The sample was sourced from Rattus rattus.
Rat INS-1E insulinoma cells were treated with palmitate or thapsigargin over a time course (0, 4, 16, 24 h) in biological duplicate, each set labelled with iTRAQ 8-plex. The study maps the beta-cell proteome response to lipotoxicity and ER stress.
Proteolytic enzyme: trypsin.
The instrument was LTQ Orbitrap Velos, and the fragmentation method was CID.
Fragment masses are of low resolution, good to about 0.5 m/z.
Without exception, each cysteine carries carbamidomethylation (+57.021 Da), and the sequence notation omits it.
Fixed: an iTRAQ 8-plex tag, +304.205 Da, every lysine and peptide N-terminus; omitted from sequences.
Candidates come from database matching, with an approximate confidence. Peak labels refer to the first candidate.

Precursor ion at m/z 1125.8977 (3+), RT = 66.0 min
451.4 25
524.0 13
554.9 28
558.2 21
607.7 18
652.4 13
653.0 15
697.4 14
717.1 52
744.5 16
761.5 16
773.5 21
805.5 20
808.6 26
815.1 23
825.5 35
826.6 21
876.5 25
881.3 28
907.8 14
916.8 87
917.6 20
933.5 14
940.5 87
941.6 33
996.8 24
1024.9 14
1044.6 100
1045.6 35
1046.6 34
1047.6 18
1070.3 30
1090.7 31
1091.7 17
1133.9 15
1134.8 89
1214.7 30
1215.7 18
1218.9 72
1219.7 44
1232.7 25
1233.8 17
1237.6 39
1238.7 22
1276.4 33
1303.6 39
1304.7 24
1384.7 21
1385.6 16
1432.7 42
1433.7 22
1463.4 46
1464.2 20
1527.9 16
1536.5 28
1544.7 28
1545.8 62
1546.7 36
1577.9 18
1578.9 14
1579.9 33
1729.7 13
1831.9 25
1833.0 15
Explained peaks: {"y_1": 451.4, "y_3": 697.4, "y_4": 825.5, "y_5": 940.5, "y_7^2": 554.9, "y_8": 1237.6, "y_9": 1384.7, "y_10": 1544.7, "y_11^2": 808.6, "y_12": 1729.7, "b_4": 805.5, "b_5": 933.5, "b_6^2": 524.0, "b_8": 1232.7, "b_9": 1303.6, "b_9^2": 652.4, "b_10": 1432.7, "b_10^2": 717.1, "b_11": 1545.8, "b_11^2": 773.5, "b_13^2": 881.3, "b_14": 1831.9, "b_14^2": 916.8, "b_15^2": 996.8, "b_16^2": 1070.3, "b_17^2": 1134.8, "b_19^2": 1218.9, "b_20^2": 1276.4, "b_23^2": 1463.4, "y_7-18": 1090.7, "b_8-18": 1214.7, "b_11-18": 1527.9, "b_12-18^2": 815.1, "y_4 M+1": 826.6, "y_5 M+1": 941.6, "y_7-18 M+1": 1091.7, "b_8 M+1": 1233.8, "y_8 M+1": 1238.7, "b_9 M+1": 1304.7, "y_9 M+1": 1385.6, "b_10 M+1": 1433.7, "b_11 M+1": 1546.7, "b_14 M+1": 1833.0}
Potential peptides:
  AYHEQLSVAEITNACFEPAN[+0.9840]QM[+15.9949]VK | 95%
PTMs: deamidation on N20 and oxidation on M22
Error: -0.7 ppm
Matched intensity: 72%
Precursor neutral mass: 3374.671 Da